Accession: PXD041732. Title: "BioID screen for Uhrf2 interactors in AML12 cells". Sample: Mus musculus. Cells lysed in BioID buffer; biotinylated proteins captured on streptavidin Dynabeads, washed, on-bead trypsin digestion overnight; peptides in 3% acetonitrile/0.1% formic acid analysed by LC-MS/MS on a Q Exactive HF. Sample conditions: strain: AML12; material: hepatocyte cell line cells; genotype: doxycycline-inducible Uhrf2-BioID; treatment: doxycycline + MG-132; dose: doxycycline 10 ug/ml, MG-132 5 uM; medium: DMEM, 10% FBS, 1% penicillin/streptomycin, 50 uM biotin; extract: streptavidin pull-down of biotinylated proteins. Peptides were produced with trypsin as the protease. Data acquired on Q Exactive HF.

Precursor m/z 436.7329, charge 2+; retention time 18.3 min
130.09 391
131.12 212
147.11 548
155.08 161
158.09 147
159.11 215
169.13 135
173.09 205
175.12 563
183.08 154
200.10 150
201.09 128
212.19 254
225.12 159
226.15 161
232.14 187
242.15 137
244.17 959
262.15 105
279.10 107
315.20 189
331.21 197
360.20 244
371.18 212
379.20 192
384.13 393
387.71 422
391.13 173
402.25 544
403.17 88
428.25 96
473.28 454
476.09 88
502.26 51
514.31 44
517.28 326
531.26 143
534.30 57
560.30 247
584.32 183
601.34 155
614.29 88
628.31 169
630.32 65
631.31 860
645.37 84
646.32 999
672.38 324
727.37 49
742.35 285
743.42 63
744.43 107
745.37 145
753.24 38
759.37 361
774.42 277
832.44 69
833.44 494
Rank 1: EAAQLQGR
Assignment confidence: 0.99
Chemical formula: C35H61N13O13
Backbone bonds with an ion: 7 of 7
Residues whose order the peaks leave open: none
Fragment annotation: 158.09: y1-NH3, 173.09: a2, 175.12: y1, 183.08: b2-H2O, 201.09: b2, 232.14: y2, 360.20: y3, 473.28: y4, 584.32: y5-NH3, 601.34: y5, 672.38: y6, 743.42: y7
Further peaks fit a co-eluting peptide: VKEAMAPK, charge 2, m/z 437.25; its peaks: 147.11: y1, 244.17: y2, 315.20: y3, 428.25: b4, 517.28: y5, 630.32: b6, 646.32: y6, 774.42: y7